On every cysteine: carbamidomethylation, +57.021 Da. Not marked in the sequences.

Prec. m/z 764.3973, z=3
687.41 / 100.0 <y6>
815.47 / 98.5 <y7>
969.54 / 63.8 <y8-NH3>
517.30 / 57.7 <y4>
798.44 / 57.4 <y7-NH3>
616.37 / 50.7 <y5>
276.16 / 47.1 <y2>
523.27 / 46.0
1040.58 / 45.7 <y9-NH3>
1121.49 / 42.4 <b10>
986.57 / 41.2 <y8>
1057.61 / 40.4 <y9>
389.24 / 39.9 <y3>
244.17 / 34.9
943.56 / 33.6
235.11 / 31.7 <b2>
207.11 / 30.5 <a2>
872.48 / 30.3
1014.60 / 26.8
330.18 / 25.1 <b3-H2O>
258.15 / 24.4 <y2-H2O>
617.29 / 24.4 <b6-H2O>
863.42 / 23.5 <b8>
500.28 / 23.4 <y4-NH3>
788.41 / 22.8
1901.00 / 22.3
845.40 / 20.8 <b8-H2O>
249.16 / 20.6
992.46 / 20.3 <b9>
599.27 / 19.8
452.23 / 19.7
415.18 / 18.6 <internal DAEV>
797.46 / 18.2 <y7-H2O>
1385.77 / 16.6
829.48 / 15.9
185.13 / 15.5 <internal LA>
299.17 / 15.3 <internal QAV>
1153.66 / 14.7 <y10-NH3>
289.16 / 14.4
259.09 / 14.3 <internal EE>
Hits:
* FSLTDAEVEELAK[Carbamyl]QAVQIEK (90%)
Molecular formula: C100H163N25O36
Monoisotopic mass: 2290.1693 Da
Intensity explained: 76%
Bonds covered: 12 of 19
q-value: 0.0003

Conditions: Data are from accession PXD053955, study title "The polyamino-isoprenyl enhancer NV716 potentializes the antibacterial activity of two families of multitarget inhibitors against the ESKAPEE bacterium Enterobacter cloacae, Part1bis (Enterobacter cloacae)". Species: Enterobacter cloacae. Protease for the digest: trypsin. The mass spectrometer used for acquisition was Q Exactive Plus. Peaks come from MaxQuant's processed lists, in which most multiply charged fragments are given as 1+.